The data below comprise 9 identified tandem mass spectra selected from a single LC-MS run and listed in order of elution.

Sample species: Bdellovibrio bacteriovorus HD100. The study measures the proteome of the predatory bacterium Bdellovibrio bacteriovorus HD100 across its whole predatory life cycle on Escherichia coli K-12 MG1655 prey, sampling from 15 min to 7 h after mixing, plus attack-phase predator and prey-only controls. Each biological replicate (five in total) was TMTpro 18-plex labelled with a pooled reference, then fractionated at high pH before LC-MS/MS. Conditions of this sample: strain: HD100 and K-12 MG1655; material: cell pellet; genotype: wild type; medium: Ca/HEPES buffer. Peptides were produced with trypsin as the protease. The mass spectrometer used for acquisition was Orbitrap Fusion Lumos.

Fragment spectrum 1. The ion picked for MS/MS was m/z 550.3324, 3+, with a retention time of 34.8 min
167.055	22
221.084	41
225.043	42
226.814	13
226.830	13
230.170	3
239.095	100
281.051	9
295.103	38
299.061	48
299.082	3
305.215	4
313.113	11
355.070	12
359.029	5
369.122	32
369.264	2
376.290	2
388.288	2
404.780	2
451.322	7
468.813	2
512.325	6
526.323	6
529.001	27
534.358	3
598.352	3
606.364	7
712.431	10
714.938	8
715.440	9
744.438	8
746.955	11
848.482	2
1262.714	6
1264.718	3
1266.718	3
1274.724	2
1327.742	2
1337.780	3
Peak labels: 305.215 -> cleaved tag; 369.264 -> b1²⁺; 404.780 -> b2²⁺; 451.322 -> y1; 468.813 -> b4²⁺; 526.323 -> b5²⁺; 529.001 -> parent-CH4SO³⁺; 534.358 -> y2-CH4SO; 598.352 -> y2; 848.482 -> y6-CH4SO
Best match: (tmtpro)-K(tmtpro)AGADM(ox)K(tmtpro)
Assignment confidence: 90%
Lower-ranked matches: nothing close
Modifications: a TMTpro tag on the N-terminus, a TMTpro tag on K1, oxidation on M6 and a TMTpro tag on K7 | Elemental formula: C53[13C]21H128N12[15N]6O20S | Share of listed intensity explained: 11% | Backbone bonds with an ion: 5 of 6 | Protein match: Disulfide interchange protein (Bd0789, Q6MPQ8) | Organism: Bdellovibrio bacteriovorus | Residues the ladder does not order: G3-A4

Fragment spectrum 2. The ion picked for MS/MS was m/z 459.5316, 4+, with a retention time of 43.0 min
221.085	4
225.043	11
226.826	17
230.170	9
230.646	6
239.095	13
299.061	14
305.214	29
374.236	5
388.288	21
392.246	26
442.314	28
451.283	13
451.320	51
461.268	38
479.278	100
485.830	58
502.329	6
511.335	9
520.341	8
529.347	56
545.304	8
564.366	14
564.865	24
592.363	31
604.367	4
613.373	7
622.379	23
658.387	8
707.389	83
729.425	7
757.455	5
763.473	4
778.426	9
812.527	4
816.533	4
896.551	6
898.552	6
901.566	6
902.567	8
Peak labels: 305.214 -> cleaved tag; 392.246 -> b1; 442.314 -> y2²⁺; 451.283 -> a2; 451.320 -> y1; 461.268 -> b2-H2O; 479.278 -> b2; 485.830 -> y3²⁺; 520.341 -> y4-H2O²⁺; 529.347 -> y4²⁺; 564.366 -> a3; 564.865 -> y5²⁺; 592.363 -> b3; 613.373 -> y6-H2O²⁺; 622.379 -> y6²⁺; 707.389 -> b4; 778.426 -> b5
Best match: (tmtpro)-SSLDASSK(tmtpro)K(tmtpro)
Assignment confidence: 99%
Lower-ranked matches: nothing close
Modifications: a TMTpro tag on the N-terminus, a TMTpro tag on K8 and a TMTpro tag on K9 | Elemental formula: C61[13C]21H142N14[15N]6O25 | Share of listed intensity explained: 76% | Backbone bonds with an ion: 8 of 8 | Protein match: Peptidoglycan-associated lipoprotein (pal, Q6MQ51) | Organism: Bdellovibrio bacteriovorus | Residues the ladder does not order: none

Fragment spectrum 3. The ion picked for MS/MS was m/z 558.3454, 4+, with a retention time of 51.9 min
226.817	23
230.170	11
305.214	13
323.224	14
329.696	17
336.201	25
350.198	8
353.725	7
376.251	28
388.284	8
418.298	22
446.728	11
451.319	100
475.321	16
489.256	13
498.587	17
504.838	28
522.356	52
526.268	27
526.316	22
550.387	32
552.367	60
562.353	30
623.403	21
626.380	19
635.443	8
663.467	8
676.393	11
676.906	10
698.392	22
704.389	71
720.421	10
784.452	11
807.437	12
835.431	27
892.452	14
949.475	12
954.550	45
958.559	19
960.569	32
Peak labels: 305.214 -> cleaved tag; 376.251 -> b1; 451.319 -> y1; 475.321 -> b2; 504.838 -> b4²⁺; 550.387 -> y2; 562.353 -> b5²⁺; 626.380 -> b6²⁺; 663.467 -> y3; 676.393 -> K(tmtpro)DQ internal; 676.906 -> b7²⁺; 720.421 -> b8²⁺; 784.452 -> b9²⁺
Best match: (tmtpro)-AVTK(tmtpro)DQTSQIVK(tmtpro)
Assignment confidence: 99%
Lower-ranked matches: nothing close
Modifications: a TMTpro tag on the N-terminus, a TMTpro tag on K4 and a TMTpro tag on K12 | Elemental formula: C80[13C]21H175N19[15N]6O29 | Share of listed intensity explained: 34% | Backbone bonds with an ion: 10 of 11 | Protein match: Small ribosomal subunit protein uS15 (rpsO, Q6MMS3) | Organism: Bdellovibrio bacteriovorus | Residues the ladder does not order: T3-K4

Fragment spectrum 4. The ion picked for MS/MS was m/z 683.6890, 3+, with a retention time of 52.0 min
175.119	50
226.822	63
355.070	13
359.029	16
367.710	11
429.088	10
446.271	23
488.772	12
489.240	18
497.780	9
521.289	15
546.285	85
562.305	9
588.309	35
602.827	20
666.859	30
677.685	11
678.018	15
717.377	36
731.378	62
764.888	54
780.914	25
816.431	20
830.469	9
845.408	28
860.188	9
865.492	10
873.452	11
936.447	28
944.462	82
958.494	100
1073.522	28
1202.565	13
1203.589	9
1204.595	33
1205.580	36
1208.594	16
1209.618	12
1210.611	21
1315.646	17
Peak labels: 175.119 -> y1; 367.710 -> b4²⁺; 488.772 -> b6²⁺; 489.240 -> y4; 521.289 -> b2; 546.285 -> b7²⁺; 588.309 -> y5; 602.827 -> b8²⁺; 666.859 -> b9²⁺; 677.685 -> parent-H2O³⁺; 678.018 -> parent-NH3³⁺; 717.377 -> b4-NH3; 731.378 -> b10²⁺; 764.888 -> y13²⁺; 780.914 -> b11²⁺; 816.431 -> b12²⁺; 830.469 -> b5-NH3; 845.408 -> y7; 873.452 -> b13²⁺; 958.494 -> y8; 1073.522 -> y9; 1202.565 -> y10; 1315.646 -> y11
Best match: (tmtpro)-SEGRIEDLQEVANER
Assignment confidence: 99%
Lower-ranked matches: nothing close
Modifications: a TMTpro tag on the N-terminus | Elemental formula: C78[13C]7H142N24[15N]2O32 | Share of listed intensity explained: 64% | Backbone bonds with an ion: 12 of 14 | Protein match: Ribonuclease Y 2 (rny2, Q6ML54) | Organism: Bdellovibrio bacteriovorus | Residues the ladder does not order: S1-E2, G3-R4

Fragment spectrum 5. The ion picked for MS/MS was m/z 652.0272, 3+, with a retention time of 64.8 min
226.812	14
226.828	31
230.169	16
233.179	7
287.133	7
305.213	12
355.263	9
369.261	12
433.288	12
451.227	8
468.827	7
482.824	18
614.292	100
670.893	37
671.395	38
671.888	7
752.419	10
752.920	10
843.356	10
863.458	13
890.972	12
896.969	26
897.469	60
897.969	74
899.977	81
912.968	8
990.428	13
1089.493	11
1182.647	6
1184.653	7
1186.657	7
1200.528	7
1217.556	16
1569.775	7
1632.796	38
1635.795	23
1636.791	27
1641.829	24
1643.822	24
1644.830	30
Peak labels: 287.133 -> y2-NH3; 305.213 -> cleaved tag; 369.261 -> b1²⁺; 433.288 -> b2²⁺; 451.227 -> y3; 482.824 -> b3²⁺; 614.292 -> y4; 670.893 -> b6²⁺; 671.395 -> b6²⁺ iso1; 752.419 -> b7²⁺; 752.920 -> b7²⁺ iso1; 843.356 -> y6; 990.428 -> y7; 1089.493 -> y8; 1200.528 -> y9-NH3; 1217.556 -> y9
Best match: (tmtpro)-K(tmtpro)QVFNDYFER
Assignment confidence: 99%
Lower-ranked matches: nothing close
Modifications: a TMTpro tag on the N-terminus and a TMTpro tag on K1 | Elemental formula: C78[13C]14H138N18[15N]4O24 | Share of listed intensity explained: 36% | Backbone bonds with an ion: 6 of 9 | Protein match: peptidylprolyl isomerase (ppiD, Q6MRQ5) | Organism: Bdellovibrio bacteriovorus | Residues the ladder does not order: N5-D6, F8-R10

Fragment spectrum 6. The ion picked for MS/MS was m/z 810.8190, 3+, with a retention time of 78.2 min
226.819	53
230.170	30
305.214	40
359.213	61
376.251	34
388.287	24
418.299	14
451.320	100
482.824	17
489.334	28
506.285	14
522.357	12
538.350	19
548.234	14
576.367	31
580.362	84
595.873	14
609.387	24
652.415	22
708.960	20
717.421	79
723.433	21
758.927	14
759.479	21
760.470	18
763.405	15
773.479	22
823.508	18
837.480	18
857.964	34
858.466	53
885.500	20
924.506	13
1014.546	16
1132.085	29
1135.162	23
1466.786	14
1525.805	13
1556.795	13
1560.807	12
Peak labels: 305.214 -> cleaved tag; 418.299 -> b1; 451.320 -> y1; 482.824 -> b4²⁺; 538.350 -> y2; 595.873 -> b6²⁺; 609.387 -> y3; 652.415 -> b7²⁺; 708.960 -> b8²⁺; 773.479 -> b9²⁺; 885.500 -> y5; 1014.546 -> y6
Best match: (tmtpro)-LGGK(tmtpro)PELLEFEASK(tmtpro)
Assignment confidence: 99%
Lower-ranked matches: nothing close
Modifications: a TMTpro tag on the N-terminus, a TMTpro tag on K4 and a TMTpro tag on K14 | Elemental formula: C93[13C]21H187N19[15N]6O31 | Share of listed intensity explained: 29% | Backbone bonds with an ion: 9 of 13 | Protein match: Uncharacterized protein (Bd3248, Q6MIB7) | Organism: Bdellovibrio bacteriovorus | Residues the ladder does not order: G2-K4, P5-E6, F10-E11
Probable second peptide in the scan: (tmtpro)-ALSFNSQDK(tmtpro)DPTSFDFLHEK(tmtpro) [z=4] - 489.334 -> b2; 576.367 -> b3; 580.362 -> y2; 717.421 -> y3; 723.433 -> b4; 837.480 -> b5; 924.506 -> b6

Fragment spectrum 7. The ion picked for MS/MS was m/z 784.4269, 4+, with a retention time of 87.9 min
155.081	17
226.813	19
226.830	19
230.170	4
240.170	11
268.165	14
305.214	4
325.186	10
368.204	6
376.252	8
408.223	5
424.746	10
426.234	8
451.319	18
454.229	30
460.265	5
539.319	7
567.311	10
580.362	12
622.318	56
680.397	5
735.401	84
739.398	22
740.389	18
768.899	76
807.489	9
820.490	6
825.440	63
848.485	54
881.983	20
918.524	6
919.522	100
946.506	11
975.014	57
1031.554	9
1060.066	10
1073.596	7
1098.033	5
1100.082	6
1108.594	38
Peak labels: 155.081 -> PG internal; 268.165 -> PGI internal; 305.214 -> cleaved tag; 325.186 -> PGIG internal; 376.252 -> b1; 451.319 -> y1; 454.229 -> PGIGE internal; 567.311 -> PGIGEI internal; 580.362 -> y2; 622.318 -> b3; 735.401 -> b4; 739.398 -> y18³⁺; 740.389 -> y10²⁺; 768.899 -> y11²⁺; 807.489 -> y4; 820.490 -> a5; 825.440 -> y12²⁺; 848.485 -> b5; 881.983 -> y13²⁺; 919.522 -> b6; 946.506 -> y14²⁺; 975.014 -> y15²⁺; 1031.554 -> y16²⁺; 1060.066 -> y17²⁺; 1073.596 -> b8; 1100.082 -> y18-NH3²⁺; 1108.594 -> y18²⁺
Best match: (tmtpro)-AMDLLAPGIGEIIGGSQREDNLEK(tmtpro)
Assignment confidence: 99%
Lower-ranked matches: nothing close
Modifications: a TMTpro tag on the N-terminus and a TMTpro tag on K24 | Elemental formula: C123[13C]14H230N32[15N]4O44S | Share of listed intensity explained: 87% | Backbone bonds with an ion: 16 of 23 | Protein match: Asparagine--tRNA ligase (asnS, Q6MP15) | Organism: Bdellovibrio bacteriovorus | Residues the ladder does not order: M2-D3, G15-D20, N21-L22

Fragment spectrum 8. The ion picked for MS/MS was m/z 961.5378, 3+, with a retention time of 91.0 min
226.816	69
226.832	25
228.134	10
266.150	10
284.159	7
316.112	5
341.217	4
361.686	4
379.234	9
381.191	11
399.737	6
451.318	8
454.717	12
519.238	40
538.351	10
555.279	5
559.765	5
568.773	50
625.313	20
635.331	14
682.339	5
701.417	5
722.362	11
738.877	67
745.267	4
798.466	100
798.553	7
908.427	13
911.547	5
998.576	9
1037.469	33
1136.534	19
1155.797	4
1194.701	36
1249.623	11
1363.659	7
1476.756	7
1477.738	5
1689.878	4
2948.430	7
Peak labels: 228.134 -> LN internal; 266.150 -> PVS-H2O internal; 284.159 -> PVS internal; 316.112 -> GEE internal; 341.217 -> LNL internal; 399.737 -> y4²⁺; 451.318 -> y1; 538.351 -> y2; 635.331 -> b3; 701.417 -> y3; 722.362 -> b4; 798.466 -> y4; 908.427 -> b6; 911.547 -> y5; 998.576 -> y6; 1037.469 -> b7; 1136.534 -> b8; 1194.701 -> y8; 1249.623 -> b9; 1363.659 -> b10; 1476.756 -> b11
Best match: (tmtpro)-DSQSGEEVLNLLVPVSIPYSK(tmtpro)
Assignment confidence: 99%
Lower-ranked matches: nothing close
Modifications: a TMTpro tag on the N-terminus and a TMTpro tag on K21 | Elemental formula: C117[13C]14H214N26[15N]4O41 | Share of listed intensity explained: 48% | Backbone bonds with an ion: 15 of 20 | Protein match: MCP methyl chemotaxis protein (mcp, Q6MKA4) | Organism: Bdellovibrio bacteriovorus | Residues the ladder does not order: D1-Q3, G5-E6, L12-V13, P14-V15

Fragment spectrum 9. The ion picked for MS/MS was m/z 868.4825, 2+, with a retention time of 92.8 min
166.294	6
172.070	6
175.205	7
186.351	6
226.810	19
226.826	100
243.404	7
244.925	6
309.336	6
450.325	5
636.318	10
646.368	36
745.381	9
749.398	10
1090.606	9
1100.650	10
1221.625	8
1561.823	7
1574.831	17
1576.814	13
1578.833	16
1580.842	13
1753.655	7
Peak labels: 636.318 -> b3; 646.368 -> y5; 749.398 -> b4; 1090.606 -> b7; 1100.650 -> y9; 1221.625 -> b8; 1561.823 -> b11
Best match: (tmtpro)-SEDLILDMLNIR
Assignment confidence: 90%
Lower-ranked matches: nothing close
Modifications: a TMTpro tag on the N-terminus | Elemental formula: C69[13C]7H131N17[15N]2O24S | Share of listed intensity explained: 27% | Backbone bonds with an ion: 5 of 11 | Protein match: Adventurous gliding motility protein U (agmU, Q6MMZ1) | Organism: Bdellovibrio bacteriovorus | Residues the ladder does not order: S1-D3, I5-D7, L9-I11